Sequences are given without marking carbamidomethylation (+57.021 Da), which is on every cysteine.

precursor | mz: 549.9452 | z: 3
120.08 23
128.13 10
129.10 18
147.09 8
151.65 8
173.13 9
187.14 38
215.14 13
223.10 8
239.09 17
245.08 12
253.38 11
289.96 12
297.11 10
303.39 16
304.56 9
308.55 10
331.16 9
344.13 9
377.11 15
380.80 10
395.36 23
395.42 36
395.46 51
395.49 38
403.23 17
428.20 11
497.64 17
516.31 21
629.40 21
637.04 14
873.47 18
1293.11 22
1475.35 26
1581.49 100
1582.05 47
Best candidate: TISECLADELLNAAK
Estimated probability: 90%
Molecular formula: C69H118N18O26S
Error: -2.9 ppm
Share of listed intensity explained: 20%
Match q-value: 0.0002
Source protein: Putative 40s ribosomal protein S5 (G4V605)
Protein's organism: Schistosoma mansoni
Measured neutral mass: 1646.814 Da
Order not shown by the fragments: T1-I2, S3-A7, D8-E9, N12-K15
Annotation: 129.10 is y(1)-H2O+ | 187.14 is a(2)+ | 215.14 is b(2)+ | 403.23 is y(4)+ | 516.31 is y(5)+ | 629.40 is y(6)+ | 873.47 is y(8)+

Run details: The biological material was derived from Schistosoma mansoni. Sample details: material: esophageal fragment of adult worm; time: adult, 45 days after mouse infection. The protease here was trypsin. The mass spectrometer was Q Exactive HF.